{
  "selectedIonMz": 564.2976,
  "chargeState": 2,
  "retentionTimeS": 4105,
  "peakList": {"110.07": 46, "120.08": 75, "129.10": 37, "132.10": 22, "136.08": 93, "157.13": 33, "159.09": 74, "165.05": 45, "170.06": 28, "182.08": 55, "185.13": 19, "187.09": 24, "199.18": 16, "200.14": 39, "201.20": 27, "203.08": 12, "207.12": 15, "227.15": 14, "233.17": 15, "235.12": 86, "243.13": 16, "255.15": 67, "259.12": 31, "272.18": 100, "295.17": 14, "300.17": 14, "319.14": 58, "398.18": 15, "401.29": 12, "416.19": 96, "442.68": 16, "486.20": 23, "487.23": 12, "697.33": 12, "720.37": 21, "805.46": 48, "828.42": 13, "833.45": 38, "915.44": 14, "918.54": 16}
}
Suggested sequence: WLLEVAPHY [99%]
Modified residues: none
Monoisotopic mass: 1126.5811 Da
Matched intensity: 50%
Protein: Pre-mRNA-splicing factor ATP-dependent RNA helicase DHX16 (DHX16, O60231)
Location: 1007-1015
Measured neutral mass: 1126.581 Da
Order not fixed by the main ion series: W1-L2, L3-V5
Ions assigned: 272.18 a2, 416.19 y3, 136.08 Imm-Y, 235.12 PH internal, 159.09 Imm-W, 319.14 y2, 182.08 y1, 110.07 Imm-H, 243.13 LE internal, 398.18 y3-H2O, 207.12 PH-CO internal, 300.17 b2, 828.42 y7, 697.33 y6-H2O, 487.23 y4

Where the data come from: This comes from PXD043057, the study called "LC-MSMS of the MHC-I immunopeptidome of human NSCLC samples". The origin of the sample is Homo sapiens. Sample details: material: lung tumor tissue; clinical group: non-small cell lung carcinoma; extract: MHC class I immunoprecipitation (W6/32), eluted peptides. Undigested sample; no protease applied. The instrument was orbitrap.